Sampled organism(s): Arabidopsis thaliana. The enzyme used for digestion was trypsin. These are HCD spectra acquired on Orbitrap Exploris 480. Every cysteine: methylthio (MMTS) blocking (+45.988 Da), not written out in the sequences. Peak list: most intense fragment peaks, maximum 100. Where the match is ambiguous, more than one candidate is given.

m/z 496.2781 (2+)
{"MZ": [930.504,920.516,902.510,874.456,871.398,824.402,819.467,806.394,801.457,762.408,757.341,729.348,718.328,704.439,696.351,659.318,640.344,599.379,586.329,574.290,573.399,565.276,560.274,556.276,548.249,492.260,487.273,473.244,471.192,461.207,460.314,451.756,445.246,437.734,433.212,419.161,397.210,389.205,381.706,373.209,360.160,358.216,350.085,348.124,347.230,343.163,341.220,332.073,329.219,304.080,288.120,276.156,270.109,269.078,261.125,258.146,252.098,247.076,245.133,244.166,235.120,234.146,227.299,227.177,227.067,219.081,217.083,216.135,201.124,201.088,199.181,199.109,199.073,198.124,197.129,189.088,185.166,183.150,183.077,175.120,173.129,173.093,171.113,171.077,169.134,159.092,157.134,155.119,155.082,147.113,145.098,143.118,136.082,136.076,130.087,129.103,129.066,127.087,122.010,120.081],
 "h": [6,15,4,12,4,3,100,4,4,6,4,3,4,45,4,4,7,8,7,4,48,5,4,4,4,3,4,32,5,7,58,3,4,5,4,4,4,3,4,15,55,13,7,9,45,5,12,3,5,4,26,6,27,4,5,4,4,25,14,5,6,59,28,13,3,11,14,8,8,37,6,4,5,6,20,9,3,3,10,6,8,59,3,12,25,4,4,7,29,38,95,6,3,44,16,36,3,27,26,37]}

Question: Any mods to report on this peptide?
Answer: No.

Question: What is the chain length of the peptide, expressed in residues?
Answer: Length: 9 residues.

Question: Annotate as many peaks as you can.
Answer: 819.467: y7 | 145.098: a2 | 173.093: b2 | 234.146: y2 | 460.314: y4 | 360.160: internal DMI | 573.399: y5 | 704.439: y6 | 347.230: y3 | 147.113: y1 | 129.103: y1-H2O | 473.244: internal DMIL | 155.082: b2-H2O | 270.109: b3-H2O | 288.120: b3 | 247.076: internal DM | 130.087: y1-NH3 | 920.516: y8 | 217.083: internal TD | 245.133: internal MI | 358.216: internal MIL | 227.177: internal IL | 219.081: internal DM-CO | 348.124: internal TDM | 189.088: internal TD-CO | 216.135: y2-H2O | 173.129: internal LS-CO | 201.124: internal LS | 461.207: internal TDMI | 199.181: internal IL-CO | 199.073: internal TD-H2O | 329.219: y3-H2O | 419.161: b4 | 902.510: y8-H2O | 801.457: y7-H2O | 487.273: parent-H2O++ | 451.756: y8-H2O++

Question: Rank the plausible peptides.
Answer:
  ATDMILLSK	0.99

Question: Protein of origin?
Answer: Peroxisomal fatty acid beta-oxidation multifunctional protein AIM1 (AIM1, Q9ZPI6), residues 160 to 168 (other genes whose proteins hold it: 2).

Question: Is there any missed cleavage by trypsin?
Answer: Zero missed sites.